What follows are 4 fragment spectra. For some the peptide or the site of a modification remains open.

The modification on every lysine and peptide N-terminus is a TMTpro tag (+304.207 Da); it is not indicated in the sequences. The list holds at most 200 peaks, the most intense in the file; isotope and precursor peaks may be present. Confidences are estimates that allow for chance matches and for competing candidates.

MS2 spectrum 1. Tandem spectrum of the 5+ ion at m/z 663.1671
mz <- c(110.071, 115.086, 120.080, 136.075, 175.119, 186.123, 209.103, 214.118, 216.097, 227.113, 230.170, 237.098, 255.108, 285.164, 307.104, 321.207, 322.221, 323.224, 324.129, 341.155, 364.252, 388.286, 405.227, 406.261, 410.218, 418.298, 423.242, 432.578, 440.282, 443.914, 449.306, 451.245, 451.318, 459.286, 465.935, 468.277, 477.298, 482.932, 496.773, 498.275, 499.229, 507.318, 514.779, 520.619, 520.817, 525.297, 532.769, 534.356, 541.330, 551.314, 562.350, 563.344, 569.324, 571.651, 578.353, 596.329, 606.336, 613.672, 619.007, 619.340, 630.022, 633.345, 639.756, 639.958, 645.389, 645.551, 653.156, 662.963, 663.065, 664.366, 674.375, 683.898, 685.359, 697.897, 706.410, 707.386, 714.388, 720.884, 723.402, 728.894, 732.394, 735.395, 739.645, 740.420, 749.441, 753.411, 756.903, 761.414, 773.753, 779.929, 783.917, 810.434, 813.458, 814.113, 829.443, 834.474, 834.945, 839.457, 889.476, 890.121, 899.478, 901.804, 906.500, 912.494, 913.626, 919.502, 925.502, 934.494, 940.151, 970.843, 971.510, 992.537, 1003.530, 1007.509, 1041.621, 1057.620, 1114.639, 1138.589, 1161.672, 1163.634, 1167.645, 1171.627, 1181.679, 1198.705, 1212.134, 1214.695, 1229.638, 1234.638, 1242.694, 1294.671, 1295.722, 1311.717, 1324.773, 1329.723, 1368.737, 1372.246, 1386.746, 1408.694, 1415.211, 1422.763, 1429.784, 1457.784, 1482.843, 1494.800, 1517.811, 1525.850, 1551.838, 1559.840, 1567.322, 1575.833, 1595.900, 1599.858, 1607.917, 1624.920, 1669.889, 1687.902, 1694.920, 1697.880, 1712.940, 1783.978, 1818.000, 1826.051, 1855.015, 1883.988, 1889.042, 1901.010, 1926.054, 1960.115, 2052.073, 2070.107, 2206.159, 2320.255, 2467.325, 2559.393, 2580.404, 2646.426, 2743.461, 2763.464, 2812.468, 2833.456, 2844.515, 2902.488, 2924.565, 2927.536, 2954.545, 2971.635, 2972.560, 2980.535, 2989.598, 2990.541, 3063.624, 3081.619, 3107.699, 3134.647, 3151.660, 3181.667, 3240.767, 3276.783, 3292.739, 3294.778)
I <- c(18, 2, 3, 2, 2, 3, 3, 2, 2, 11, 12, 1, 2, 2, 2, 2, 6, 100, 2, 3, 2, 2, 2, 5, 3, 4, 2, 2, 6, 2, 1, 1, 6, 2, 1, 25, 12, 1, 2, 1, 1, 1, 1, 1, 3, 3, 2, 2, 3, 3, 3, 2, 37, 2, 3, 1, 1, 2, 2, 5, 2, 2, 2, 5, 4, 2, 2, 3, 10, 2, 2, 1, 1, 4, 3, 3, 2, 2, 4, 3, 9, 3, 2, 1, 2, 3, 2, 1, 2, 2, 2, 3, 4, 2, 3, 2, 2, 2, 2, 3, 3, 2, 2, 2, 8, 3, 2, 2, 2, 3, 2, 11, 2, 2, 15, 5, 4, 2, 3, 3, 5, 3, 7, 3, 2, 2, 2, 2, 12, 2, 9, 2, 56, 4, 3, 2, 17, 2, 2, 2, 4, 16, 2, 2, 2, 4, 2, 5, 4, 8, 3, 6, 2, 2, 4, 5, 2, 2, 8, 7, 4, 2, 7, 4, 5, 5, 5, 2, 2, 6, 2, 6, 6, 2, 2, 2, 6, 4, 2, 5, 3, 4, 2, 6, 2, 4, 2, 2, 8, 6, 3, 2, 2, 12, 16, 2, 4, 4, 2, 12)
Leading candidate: no reliable match

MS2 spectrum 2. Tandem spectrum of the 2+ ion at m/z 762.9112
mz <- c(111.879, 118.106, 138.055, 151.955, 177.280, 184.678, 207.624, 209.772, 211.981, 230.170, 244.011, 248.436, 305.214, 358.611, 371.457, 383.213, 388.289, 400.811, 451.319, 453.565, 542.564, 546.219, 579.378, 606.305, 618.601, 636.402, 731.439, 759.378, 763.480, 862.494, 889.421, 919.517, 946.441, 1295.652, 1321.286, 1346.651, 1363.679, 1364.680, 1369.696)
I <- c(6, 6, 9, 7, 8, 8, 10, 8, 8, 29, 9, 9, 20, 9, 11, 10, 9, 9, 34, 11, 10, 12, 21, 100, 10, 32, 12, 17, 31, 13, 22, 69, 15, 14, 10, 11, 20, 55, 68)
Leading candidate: GEDGPEGQK, leaning
Assigned peaks: 451.319 y1, 579.378 y2, 636.402 y3, 862.494 y5, 919.517 y6, 606.305 b3, 889.421 b6, 946.441 b7, 305.214 whole tag

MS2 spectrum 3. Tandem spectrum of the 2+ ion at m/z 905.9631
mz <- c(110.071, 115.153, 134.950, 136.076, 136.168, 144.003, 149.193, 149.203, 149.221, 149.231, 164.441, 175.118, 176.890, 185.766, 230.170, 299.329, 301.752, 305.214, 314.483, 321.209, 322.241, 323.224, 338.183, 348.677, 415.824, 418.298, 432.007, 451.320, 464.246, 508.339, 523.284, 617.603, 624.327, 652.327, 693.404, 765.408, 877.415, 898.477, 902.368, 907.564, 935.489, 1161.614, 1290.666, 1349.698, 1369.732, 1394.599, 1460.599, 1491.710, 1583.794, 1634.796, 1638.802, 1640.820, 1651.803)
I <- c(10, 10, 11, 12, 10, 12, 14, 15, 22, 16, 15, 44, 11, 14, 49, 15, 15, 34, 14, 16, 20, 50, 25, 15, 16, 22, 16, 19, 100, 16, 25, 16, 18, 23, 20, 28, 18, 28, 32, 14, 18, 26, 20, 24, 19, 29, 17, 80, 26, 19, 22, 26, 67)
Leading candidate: unknown

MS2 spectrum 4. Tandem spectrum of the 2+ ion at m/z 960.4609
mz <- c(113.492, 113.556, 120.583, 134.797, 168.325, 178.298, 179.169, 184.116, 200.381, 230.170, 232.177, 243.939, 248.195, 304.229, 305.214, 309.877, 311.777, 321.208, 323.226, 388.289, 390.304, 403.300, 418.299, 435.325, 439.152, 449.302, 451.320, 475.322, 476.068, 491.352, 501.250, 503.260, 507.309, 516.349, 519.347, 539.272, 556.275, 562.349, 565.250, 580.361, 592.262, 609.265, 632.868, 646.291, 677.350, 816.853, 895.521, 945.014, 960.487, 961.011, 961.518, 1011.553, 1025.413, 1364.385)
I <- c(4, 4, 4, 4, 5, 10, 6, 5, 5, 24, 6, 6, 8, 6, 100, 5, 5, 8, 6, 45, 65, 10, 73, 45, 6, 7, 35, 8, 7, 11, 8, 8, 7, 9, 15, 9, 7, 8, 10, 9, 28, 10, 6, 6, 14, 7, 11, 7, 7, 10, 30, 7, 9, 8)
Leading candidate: none found

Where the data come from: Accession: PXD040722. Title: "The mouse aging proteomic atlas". Species sampled: Mus musculus. Proteolysis was carried out with trypsin. Acquired on Orbitrap Fusion Lumos.